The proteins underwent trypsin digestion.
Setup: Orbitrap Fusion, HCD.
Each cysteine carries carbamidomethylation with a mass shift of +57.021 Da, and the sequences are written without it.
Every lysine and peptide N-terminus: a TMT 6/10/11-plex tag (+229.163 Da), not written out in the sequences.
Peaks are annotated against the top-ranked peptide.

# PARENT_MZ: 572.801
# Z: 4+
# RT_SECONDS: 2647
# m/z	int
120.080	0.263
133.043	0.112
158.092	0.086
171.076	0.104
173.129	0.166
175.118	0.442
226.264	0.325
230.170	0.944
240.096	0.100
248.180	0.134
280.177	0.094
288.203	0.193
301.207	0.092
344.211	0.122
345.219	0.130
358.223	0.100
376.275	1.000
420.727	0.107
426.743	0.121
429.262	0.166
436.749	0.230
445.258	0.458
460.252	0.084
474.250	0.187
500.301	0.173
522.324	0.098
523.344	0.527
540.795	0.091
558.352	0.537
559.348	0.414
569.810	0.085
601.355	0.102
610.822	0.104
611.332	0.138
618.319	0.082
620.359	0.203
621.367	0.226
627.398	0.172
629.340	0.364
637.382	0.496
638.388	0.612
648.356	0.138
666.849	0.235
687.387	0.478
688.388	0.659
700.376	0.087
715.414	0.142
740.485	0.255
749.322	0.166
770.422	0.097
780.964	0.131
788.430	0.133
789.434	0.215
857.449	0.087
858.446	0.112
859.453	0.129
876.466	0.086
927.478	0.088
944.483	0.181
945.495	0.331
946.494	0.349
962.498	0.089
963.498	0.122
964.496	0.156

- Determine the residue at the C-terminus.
  Arginine, R.

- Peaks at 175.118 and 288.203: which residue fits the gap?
  The spacing comes out at 113.085. That corresponds to leucine or isoleucine (L/I), residue mass 113.084.

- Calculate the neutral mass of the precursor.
  2287.175 Da = 4 × (m/z − 1.00728).

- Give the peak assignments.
  tag ion 230.170; y1 175.118; b4 629.340; immonium F 120.080; y11++ 666.849; y7++ 436.749; y2 288.203; b3 500.301; b2 429.262; b4-H2O 611.332; b1 301.207; b15-H2O++ 927.478; b5 700.376; y1-NH3 158.092; y10++ 618.319

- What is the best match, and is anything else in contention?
  AQAEAQQPTFDALRDELR
Confidence: confident, 99%
Competing matches: none in contention

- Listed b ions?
  b1, b2, b3, b4 and b5.